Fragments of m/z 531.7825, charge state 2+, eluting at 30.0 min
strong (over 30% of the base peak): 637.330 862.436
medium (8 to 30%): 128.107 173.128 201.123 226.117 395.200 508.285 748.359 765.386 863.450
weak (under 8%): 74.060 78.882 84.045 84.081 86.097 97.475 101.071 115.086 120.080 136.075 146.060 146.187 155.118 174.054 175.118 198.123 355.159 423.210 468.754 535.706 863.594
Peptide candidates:
  VTPQEIGYR (prob. 99%)
PTMs: none
Precursor mass error: -0.1 ppm
Share of listed intensity explained: 87%
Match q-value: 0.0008
Observed mass: 1061.550 Da
Peak assignments: imm(T) = 74.06; imm(E-H2O) = 84.05; imm(L/I) = 86.10; imm(Q) = 101.07; imm(Y) = 136.08; a2 = 173.13; y1 = 175.12; int PQ-CO = 198.12; b2 = 201.12; int PQ = 226.12; int PQE = 355.16; y3 = 395.20; y7-NH3 2+ = 423.21; y4 = 508.29; y5 = 637.33; y6-NH3 = 748.36; y6 = 765.39; y7 = 862.44

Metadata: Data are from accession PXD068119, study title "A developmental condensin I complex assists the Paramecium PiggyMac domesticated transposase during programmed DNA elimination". Sample species: Paramecium tetraurelia. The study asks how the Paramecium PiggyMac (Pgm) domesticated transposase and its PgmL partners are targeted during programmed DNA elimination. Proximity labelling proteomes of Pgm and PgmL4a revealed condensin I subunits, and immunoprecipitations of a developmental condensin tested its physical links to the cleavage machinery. Digested with trypsin. Measured on timsTOF Pro 2.